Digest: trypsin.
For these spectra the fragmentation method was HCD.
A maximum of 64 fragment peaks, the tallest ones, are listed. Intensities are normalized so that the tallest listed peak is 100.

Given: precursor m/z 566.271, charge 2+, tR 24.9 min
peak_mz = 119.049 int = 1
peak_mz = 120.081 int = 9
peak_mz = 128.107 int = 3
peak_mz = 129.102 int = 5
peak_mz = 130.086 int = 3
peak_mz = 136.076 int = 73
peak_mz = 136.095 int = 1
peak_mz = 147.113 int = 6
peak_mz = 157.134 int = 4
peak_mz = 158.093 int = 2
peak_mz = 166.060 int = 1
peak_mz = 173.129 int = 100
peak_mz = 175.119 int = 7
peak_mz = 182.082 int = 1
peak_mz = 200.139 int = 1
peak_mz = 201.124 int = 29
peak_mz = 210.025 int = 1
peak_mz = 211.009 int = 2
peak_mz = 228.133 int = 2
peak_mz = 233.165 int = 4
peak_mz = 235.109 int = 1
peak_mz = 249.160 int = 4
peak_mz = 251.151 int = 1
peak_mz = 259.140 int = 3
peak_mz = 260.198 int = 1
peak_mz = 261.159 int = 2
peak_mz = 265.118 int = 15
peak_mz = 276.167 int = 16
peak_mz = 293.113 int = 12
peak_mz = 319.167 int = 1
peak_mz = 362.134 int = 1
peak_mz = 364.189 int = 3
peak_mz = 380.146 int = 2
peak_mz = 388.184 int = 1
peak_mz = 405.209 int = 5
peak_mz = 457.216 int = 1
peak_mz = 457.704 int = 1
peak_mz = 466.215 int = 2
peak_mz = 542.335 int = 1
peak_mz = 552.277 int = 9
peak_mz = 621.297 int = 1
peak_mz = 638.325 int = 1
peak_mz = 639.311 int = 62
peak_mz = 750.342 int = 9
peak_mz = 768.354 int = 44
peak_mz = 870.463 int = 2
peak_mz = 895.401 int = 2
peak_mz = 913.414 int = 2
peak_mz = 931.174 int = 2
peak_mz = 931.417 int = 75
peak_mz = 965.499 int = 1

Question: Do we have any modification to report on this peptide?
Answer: No, there is none to report.

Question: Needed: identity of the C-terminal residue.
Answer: Arginine, written R.

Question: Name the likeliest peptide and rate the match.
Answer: SLYESFETR
Confidence in the match: very strong
Other possibilities: none in contention

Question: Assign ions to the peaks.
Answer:
m/z 120.08: F immonium
m/z 136.08: Y immonium
m/z 158.09: y1-NH3
m/z 173.13: a2
m/z 175.12: y1
m/z 201.12: b2
m/z 235.11: internal SF
m/z 259.14: y2-NH3
m/z 265.12: internal YE-CO
m/z 276.17: y2
m/z 293.11: internal YE
m/z 362.13: internal YES-H2O
m/z 364.19: b3
m/z 380.15: internal YES
m/z 388.18: y3-NH3
m/z 405.21: y3
m/z 457.70: y7-NH3++
m/z 466.22: y7++
m/z 552.28: y4
m/z 621.30: y5-H2O
m/z 639.31: y5
m/z 750.34: y6-H2O
m/z 768.35: y6
m/z 913.41: y7-H2O
m/z 931.42: y7